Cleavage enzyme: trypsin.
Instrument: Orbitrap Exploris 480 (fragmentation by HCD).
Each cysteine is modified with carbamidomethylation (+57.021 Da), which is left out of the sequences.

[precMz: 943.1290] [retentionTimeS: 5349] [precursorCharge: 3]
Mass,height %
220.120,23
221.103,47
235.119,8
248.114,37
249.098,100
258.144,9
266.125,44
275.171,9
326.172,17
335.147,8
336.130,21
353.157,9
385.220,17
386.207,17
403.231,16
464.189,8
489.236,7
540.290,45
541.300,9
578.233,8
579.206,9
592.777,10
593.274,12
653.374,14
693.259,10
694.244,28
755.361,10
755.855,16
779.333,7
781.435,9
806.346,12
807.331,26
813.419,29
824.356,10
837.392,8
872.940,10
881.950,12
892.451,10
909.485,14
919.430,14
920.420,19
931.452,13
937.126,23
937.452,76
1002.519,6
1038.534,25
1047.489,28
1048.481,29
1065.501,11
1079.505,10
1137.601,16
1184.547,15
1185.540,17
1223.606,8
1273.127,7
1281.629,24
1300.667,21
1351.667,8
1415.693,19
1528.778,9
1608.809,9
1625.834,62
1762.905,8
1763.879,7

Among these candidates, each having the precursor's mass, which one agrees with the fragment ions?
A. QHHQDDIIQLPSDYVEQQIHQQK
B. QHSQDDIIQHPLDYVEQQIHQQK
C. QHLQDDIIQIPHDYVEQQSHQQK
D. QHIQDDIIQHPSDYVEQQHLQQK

B. Per candidate, the matched b and y ions number 12 for A, 21 for B, 5 for C and 11 for D.

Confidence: 99%
Annotated peaks:
m/z 235.119: internal-HP
m/z 248.114: b2-H2O+
m/z 249.098: b2-NH3+
m/z 258.144: y2-NH3+
m/z 266.125: b2+
m/z 275.171: y2+
m/z 326.172: internal-PLD
m/z 335.147: b3-H2O+
m/z 336.130: b3-NH3+
m/z 353.157: b3+
m/z 385.220: y3-H2O+
m/z 386.207: y3-NH3+
m/z 403.231: y3+
m/z 464.189: b4-NH3+
m/z 489.236: internal-PLDY
m/z 540.290: y4+
m/z 578.233: b5-H2O+
m/z 592.777: b10-H2O++
m/z 593.274: b10-NH3++
m/z 653.374: y5+
m/z 693.259: b6-H2O+
m/z 694.244: b6-NH3+
m/z 755.361: b13-H2O++
m/z 755.855: b13-NH3++
m/z 781.435: y6+
m/z 806.346: b7-H2O+
m/z 807.331: b7-NH3+
m/z 813.419: y13++
m/z 824.356: b7+
m/z 837.392: b14-NH3++
m/z 872.940: y14-H2O++
m/z 881.950: y14++
m/z 909.485: y7+
m/z 919.430: b8-H2O+
m/z 920.420: b8-NH3+
m/z 937.126: parent-H2O+++
m/z 1002.519: y16++
m/z 1038.534: y8+
m/z 1047.489: b9-H2O+
m/z 1048.481: b9-NH3+
m/z 1065.501: b9+
m/z 1079.505: b18-NH3++
m/z 1137.601: y9+
m/z 1184.547: b10-H2O+
m/z 1185.540: b10-NH3+
m/z 1273.127: y21-NH3++
m/z 1281.629: y21++
m/z 1300.667: y10+
m/z 1415.693: y11+
m/z 1528.778: y12+
m/z 1608.809: y13-NH3+
m/z 1625.834: y13+
m/z 1762.905: y14+